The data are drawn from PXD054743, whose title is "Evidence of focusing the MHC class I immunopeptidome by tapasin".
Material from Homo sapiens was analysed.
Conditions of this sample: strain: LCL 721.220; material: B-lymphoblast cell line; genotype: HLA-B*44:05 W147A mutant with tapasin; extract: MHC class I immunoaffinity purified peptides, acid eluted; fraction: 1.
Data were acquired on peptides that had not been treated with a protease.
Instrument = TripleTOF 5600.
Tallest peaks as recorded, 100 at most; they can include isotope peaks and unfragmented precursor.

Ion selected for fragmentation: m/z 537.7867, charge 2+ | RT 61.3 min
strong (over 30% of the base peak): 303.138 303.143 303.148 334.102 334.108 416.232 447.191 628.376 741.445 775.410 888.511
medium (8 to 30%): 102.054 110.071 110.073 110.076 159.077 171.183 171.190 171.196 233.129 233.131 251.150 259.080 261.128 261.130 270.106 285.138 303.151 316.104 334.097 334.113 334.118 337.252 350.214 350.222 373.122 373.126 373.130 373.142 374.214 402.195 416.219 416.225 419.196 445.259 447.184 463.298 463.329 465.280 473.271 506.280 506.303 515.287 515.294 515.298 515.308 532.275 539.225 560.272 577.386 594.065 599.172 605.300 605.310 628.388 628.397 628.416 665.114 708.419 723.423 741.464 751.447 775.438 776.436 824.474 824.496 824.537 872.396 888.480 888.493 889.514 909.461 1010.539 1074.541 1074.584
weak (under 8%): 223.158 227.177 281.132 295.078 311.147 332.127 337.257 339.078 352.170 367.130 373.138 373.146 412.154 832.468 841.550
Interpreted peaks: 303.143 [y2] | 416.232 [y3] | 515.298 [y4] | 628.376 [y5] | 741.464 [y6] | 888.493 [y7] | 334.108 [b3] | 447.191 [b4] | 560.272 [b5] | 824.496 [y7-CH4SO] | 270.106 [b3-CH4SO] | 159.077 [a2] | 419.196 [a4] | 532.275 [a5] | 463.298 [internal IVLH] | 102.054 [immonium E] | 110.071 [immonium H]
Top candidate: GEM[Oxidation]IIVLHF
Confidence in the match: confident
Modified residues: oxidation on M3 | Monoisotopic mass: 1073.5580 Da | Backbone bonds with an ion: 6 of 8 | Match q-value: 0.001 | Protein: FACT complex subunit SPT16 (SUPT16H, Q9Y5B9) | Taxon: Homo sapiens | Residues whose order the peaks leave open: G1-E2, H8-F9